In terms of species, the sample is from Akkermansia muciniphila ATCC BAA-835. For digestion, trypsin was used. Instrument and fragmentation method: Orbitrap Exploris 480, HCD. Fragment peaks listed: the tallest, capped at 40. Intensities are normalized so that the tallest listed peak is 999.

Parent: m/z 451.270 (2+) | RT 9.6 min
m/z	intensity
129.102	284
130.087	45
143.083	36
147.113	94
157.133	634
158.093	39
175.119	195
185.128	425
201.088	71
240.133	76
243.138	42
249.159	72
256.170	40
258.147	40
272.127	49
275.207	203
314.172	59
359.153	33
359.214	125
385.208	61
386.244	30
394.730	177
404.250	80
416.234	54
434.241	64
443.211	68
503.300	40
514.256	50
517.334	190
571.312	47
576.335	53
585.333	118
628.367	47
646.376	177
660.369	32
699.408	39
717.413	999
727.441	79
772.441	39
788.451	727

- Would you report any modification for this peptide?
  No, there is none to report.

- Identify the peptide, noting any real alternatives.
  LAAELEKK, confident

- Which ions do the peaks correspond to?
  * 129.102 = y(1)-H2O
* 130.087 = y(1)-NH3
* 143.083 = int. AA
* 147.113 = y(1)
* 157.133 = a(2)
* 185.128 = b(2)
* 201.088 = int. AE
* 275.207 = y(2)
* 314.172 = int. AEL
* 359.214 = y(6)^2
* 385.208 = b(4)
* 386.244 = y(3)-H2O
* 394.730 = y(7)^2
* 404.250 = y(3)
* 443.211 = int. AELE
* 517.334 = y(4)
* 628.367 = y(5)-H2O
* 646.376 = y(5)
* 699.408 = y(6)-H2O
* 717.413 = y(6)
* 788.451 = y(7)

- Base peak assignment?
  The signal at m/z 717.413 corresponds to y(6), namely the last 6 residues (AELEKK), charge 1+.

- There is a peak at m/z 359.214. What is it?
  m/z 359.214 is y(6)^2: the last 6 residues (AELEKK), charge 2+.

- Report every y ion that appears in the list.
  y1, y2, y3, y4, y5, y6 and y7.

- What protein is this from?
  Uncharacterized protein (Amuc_0126, B2ULS6), residues 139 to 146.